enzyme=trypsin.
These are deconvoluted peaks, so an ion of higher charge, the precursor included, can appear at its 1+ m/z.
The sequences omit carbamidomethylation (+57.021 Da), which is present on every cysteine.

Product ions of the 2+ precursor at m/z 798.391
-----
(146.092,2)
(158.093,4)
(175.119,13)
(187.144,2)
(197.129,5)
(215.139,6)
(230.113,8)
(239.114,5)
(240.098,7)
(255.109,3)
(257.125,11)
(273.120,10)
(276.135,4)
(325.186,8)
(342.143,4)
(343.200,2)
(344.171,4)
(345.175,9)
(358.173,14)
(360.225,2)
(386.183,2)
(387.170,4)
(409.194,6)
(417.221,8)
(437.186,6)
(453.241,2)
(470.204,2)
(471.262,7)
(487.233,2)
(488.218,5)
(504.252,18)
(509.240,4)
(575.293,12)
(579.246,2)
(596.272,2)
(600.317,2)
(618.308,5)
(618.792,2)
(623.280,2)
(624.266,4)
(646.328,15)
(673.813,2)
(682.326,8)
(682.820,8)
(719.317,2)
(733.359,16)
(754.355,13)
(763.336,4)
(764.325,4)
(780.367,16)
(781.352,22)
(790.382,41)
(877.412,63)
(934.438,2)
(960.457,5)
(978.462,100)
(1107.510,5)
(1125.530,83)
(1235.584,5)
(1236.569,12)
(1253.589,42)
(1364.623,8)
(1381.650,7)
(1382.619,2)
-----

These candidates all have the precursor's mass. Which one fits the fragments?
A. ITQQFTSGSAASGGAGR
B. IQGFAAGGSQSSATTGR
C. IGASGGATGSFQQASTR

Answer A: ITQQFTSGSAASGGAGR. Matched fragment ions of the b and y series: 15 for A, 2 for B and 1 for C.

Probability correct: 99%
Marked peaks:
158.093  y1-NH3
175.119  y1
187.144  a2
197.129  b2-H2O
215.139  b2
230.113  int TQ
257.125  int QQ
273.120  int ASGG
276.135  int QF
325.186  b3-H2O
343.200  b3
358.173  int TQQ
417.221  y5
453.241  b4-H2O
471.262  b4
504.252  y6
575.293  y7
600.317  b5-H2O
618.792  y14-NH3++
646.328  y8
682.326  y15-H2O++
682.820  y15-NH3++
733.359  y9
790.382  y10
877.412  y11
960.457  y12-H2O
978.462  y12
1107.510  y13-H2O
1125.530  y13
1235.584  y14-H2O
1253.589  y14
1381.650  y15